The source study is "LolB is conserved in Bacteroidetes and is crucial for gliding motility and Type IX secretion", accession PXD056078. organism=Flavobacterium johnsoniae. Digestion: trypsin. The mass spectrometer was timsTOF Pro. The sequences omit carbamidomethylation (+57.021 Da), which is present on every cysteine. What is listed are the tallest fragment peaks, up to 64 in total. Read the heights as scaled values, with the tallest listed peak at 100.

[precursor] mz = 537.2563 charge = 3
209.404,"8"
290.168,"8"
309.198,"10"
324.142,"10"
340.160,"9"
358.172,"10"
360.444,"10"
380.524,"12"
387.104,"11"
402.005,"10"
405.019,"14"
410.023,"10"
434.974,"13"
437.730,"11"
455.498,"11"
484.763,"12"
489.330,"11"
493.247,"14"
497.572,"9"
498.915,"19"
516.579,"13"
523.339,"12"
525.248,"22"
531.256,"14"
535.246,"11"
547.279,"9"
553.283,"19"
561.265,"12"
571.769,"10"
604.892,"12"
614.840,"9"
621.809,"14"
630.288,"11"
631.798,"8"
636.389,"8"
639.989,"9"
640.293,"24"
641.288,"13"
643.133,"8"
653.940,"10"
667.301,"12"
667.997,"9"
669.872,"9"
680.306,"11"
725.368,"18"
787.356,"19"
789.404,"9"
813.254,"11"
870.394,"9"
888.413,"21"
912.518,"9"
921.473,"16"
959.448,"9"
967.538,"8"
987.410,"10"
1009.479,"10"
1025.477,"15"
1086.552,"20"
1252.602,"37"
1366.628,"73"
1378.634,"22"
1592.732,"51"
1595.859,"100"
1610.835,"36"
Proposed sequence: DKNIGGHTFGGYSEK
Probability correct: 0.90
PTMs: none | Molecular formula: C70H104N20O24 | Cleavages seen: 7 of 14 | Taxon: Flavobacterium johnsoniae | Neutral mass: 1608.747 Da
Assigned peaks:
340.160,b3-H2O+
358.172,b3+
498.915,y14+++
531.256,p-H2O+++
561.265,y11-H2O++
640.293,y6+
787.356,y7+
870.394,y8-H2O+
888.413,y8+
1009.479,b10-H2O+
1025.477,y9+
1252.602,y12+
1366.628,y13+